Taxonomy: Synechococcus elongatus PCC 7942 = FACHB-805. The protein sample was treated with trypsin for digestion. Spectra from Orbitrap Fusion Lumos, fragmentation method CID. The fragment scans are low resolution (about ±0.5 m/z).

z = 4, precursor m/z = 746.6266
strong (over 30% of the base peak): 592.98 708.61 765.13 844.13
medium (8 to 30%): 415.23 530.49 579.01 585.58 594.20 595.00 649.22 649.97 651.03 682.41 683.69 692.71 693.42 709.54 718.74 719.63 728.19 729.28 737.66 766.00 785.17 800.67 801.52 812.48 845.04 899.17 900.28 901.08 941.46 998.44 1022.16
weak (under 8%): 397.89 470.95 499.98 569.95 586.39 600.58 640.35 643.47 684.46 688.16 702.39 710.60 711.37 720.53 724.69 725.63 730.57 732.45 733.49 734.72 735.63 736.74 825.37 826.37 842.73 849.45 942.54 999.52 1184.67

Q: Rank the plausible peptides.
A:
1. [TMT6plex]-GQPQTAEGWISALDLQPHPEGGFYR: near certain, 99%

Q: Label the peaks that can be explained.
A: 728.19 = y6, 825.37 = y7, 530.49 = y9(2+), 708.61 = y12(2+), 765.13 = y13(2+), 800.67 = y14(2+), 844.13 = y15(2+), 1022.16 = y18(2+), 415.23 = b2, 640.35 = b4, 812.48 = b6, 941.46 = b7, 998.44 = b8, 1184.67 = b9, 592.98 = b9(2+), 785.17 = b13(2+), 899.17 = b15(2+), 711.37 = y6-NH3, 719.63 = b12-H2O(2+), 942.54 = b7 iso1, 999.52 = b8 iso1

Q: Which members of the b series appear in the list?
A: b2, b4, b6, b7, b8, b9, b13 and b15.